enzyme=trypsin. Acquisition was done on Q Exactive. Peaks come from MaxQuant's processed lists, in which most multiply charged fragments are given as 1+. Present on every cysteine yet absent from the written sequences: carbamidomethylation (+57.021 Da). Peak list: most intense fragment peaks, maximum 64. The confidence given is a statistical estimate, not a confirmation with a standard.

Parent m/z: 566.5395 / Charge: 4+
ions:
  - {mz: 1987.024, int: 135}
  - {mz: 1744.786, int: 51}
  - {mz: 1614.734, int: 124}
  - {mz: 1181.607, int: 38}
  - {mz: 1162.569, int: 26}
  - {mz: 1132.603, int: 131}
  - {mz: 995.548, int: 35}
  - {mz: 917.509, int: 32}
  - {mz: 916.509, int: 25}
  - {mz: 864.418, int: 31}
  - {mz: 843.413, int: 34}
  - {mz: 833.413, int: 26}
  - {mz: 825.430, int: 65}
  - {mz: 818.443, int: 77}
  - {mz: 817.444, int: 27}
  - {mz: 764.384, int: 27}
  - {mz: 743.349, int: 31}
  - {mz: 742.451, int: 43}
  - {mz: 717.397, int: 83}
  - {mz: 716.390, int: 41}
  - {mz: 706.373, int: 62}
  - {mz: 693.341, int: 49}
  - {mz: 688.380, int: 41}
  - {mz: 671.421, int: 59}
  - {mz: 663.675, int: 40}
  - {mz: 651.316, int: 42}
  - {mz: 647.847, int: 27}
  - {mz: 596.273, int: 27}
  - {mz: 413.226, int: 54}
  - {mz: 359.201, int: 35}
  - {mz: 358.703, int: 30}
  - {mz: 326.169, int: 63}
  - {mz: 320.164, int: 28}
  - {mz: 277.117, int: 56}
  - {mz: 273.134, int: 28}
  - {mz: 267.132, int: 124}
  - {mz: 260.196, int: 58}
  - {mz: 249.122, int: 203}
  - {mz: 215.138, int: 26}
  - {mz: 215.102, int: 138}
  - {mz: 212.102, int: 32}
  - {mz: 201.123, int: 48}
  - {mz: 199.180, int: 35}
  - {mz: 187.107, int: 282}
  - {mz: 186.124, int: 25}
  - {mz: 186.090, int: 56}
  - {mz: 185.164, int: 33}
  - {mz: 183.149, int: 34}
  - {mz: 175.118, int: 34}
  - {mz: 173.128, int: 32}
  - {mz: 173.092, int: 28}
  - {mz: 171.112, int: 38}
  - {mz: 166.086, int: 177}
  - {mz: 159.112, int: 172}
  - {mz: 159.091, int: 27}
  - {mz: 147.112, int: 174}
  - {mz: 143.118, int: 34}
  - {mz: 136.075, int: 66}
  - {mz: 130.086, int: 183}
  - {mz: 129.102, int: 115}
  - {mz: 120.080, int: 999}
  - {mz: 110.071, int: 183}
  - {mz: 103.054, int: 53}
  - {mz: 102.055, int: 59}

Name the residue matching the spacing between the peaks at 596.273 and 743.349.
The gap amounts to 147.076; the matching residue is phenylalanine (F) at residue mass 147.068.

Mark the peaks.
102.055 E immonium, 110.071 H immonium, 120.080 F immonium, 129.102 y1-H2O, 130.086 y1-NH3, 136.075 Y immonium, 143.118 LG-CO internal, 147.112 y1, 171.112 LG internal, 249.122 a2, 260.196 y2, 277.117 b2, 413.226 y7 2+, 596.273 b4, 647.847 y12 2+, 688.380 y6, 743.349 b5, 825.430 y15-H2O 2+, 995.548 y9, 1181.607 y11, 1744.786 b15-NH3, 1987.024 y17

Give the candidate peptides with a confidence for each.
FEYRFPELGEGLHEGEIIK
Certainty: almost certain, 99%

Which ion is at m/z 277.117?
That's b2 at m/z 277.117, in other words the first 2 residues (FE), charge 1+.

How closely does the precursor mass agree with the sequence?
The computed m/z is 566.5403; the error is therefore -1.4 ppm.

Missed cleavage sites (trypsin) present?
1, namely after R4.

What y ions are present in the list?
y1, y2, y6, y7, y9, y11, y12 and y17.